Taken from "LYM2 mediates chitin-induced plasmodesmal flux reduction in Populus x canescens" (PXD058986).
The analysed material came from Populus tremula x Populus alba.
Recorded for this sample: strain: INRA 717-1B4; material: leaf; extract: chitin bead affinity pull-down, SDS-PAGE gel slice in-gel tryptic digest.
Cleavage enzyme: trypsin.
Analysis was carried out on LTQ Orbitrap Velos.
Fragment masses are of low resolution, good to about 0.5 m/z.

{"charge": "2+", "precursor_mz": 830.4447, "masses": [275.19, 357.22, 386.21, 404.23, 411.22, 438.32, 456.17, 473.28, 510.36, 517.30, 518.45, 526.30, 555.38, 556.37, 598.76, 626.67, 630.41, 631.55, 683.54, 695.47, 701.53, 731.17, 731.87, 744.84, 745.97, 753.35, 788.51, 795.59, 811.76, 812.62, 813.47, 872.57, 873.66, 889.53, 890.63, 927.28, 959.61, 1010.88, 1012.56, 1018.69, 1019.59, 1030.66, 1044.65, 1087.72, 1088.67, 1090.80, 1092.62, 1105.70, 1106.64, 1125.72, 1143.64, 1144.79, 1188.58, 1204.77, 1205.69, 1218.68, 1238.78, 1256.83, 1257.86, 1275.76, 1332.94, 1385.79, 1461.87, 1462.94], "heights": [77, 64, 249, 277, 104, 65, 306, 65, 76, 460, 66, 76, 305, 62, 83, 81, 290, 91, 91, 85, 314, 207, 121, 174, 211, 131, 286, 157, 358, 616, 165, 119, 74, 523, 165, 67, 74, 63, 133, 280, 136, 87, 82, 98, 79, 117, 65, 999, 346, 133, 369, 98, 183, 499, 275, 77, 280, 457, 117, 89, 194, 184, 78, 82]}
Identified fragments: 1105.70 is y10 | 889.53 is y8 | 1204.77 is y11 | 517.30 is y4 | 1256.83 is b13 | 1143.64 is b12 | 1106.64 is y10 13C | 701.53 is y6 | 456.17 is b5 | 555.38 is b6 | 630.41 is y5 | 788.51 is y7 | 1018.69 is y9 | 1238.78 is b13-H2O | 404.23 is y3 | 1205.69 is y11 13C | 1385.79 is b14 | 890.63 is y8 13C | 1019.59 is y9 13C | 1012.56 is b11-H2O | 1125.72 is b12-H2O | 753.35 is b8-H2O | 872.57 is b9 or y8-NH3 | 1257.86 is b13 13C | 1087.72 is y10-H2O | 1144.79 is b12 13C | 631.55 is y5 13C | 683.54 is y6-H2O | 1275.76 is y12 | 1030.66 is b11 | 1462.94 is y14 13C | 1461.87 is y14 | 275.19 is y2 | 959.61 is b10 | 518.45 is y4 13C | 438.32 is b5-H2O | 357.22 is a4 | 556.37 is b6 13C
Candidates, best first:
#1 VVEGAVSETSALLEQK | 99%
Formula: C71H122N18O27
Precursor mass error: +1.3 ppm
Intensity explained: 69%
Bonds covered: 12 of 15